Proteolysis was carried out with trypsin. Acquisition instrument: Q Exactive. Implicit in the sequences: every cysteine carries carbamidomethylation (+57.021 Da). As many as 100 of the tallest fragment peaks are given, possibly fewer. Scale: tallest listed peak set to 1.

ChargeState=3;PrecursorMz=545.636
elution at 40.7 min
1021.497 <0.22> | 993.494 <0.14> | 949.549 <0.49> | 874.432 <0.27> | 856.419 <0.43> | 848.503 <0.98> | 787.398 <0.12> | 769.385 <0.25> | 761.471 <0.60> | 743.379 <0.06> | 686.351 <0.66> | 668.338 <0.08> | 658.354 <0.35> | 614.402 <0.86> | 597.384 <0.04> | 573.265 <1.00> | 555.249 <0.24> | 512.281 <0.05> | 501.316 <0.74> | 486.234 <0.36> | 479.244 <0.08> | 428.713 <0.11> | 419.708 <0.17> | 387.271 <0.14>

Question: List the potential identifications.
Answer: RDVDSLTSFLNLVR
Confidence in the match: very high, 99%

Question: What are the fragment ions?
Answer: 387.271 y3; 428.713 b8-H2O^2+; 486.234 b4; 501.316 y4; 573.265 b5; 614.402 y5; 658.354 a6; 668.338 b6-H2O; 686.351 b6; 761.471 y6; 769.385 b7-H2O; 787.398 b7; 848.503 y7; 856.419 b8-H2O; 874.432 b8; 949.549 y8; 1021.497 b9

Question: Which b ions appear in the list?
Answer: b4, b5, b6, b7, b8 and b9.

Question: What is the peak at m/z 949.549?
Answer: The signal at m/z 949.549 corresponds to y8, namely the last 8 residues (TSFLNLVR), charge 1+.

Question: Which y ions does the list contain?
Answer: y3, y4, y5, y6, y7 and y8.

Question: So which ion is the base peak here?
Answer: m/z 573.265 is identified as b5, representing the first 5 residues (RDVDS), charge 1+.